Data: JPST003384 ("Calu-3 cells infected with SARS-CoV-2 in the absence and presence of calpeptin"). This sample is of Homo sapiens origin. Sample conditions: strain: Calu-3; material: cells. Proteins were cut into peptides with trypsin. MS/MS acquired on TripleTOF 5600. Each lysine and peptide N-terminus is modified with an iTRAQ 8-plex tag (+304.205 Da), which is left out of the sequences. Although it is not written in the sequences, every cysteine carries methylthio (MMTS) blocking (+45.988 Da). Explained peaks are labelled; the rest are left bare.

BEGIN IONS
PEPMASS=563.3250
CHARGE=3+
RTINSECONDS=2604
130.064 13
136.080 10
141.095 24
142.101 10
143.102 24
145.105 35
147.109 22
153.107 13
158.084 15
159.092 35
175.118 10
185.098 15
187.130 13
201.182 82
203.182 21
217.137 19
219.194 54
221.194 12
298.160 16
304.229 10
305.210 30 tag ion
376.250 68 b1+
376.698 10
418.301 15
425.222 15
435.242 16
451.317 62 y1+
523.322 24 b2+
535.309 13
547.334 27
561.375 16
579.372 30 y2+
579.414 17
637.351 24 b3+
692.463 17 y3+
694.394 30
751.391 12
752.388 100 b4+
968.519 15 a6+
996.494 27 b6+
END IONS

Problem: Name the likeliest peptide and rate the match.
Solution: AFNDPFIQK
Match confidence: confident
Other possibilities: none

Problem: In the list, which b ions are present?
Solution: b1, b2, b3, b4 and b6.

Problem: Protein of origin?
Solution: Heat shock protein 105 kDa (HSPH1, Q92598), residues 74 to 82.

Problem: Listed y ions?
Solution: y1, y2 and y3.